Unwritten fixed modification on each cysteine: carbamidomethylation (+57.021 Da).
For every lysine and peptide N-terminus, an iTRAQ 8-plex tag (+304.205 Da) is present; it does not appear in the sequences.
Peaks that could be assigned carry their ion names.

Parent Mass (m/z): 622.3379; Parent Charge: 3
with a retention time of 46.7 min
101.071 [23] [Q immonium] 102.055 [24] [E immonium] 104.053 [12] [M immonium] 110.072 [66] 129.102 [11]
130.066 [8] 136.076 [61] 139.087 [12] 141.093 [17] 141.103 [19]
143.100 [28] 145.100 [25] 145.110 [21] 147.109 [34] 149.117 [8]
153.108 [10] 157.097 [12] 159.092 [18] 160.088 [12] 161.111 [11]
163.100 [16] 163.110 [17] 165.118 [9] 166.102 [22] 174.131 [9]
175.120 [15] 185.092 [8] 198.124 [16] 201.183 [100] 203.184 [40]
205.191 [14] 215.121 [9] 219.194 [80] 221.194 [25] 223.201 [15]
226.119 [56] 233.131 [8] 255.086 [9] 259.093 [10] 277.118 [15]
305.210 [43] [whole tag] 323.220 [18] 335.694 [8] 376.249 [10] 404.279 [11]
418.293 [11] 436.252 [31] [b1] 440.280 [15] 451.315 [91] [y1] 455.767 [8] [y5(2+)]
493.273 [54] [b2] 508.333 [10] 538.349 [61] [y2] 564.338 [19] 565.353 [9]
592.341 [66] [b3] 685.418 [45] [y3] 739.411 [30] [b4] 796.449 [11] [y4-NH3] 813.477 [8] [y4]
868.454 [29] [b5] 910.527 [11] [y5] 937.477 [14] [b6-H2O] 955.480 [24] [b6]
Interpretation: MGVFESPQFSK
Confidence in the match: very high
Modified residues: only the fixed ones | Theoretical neutral mass: 1864.0014 Da | Error: -5.1 ppm | Matched intensity: 37% | Cleavages seen: 10 of 10 | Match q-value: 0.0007 | Neutral mass: 1863.992 Da

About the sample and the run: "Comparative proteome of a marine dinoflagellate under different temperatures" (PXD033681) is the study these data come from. Species: Prorocentrum donghaiense. The peptides come from proteins digested with trypsin. Mass spectrometer: Q Exactive. Fragmentation method: HCD.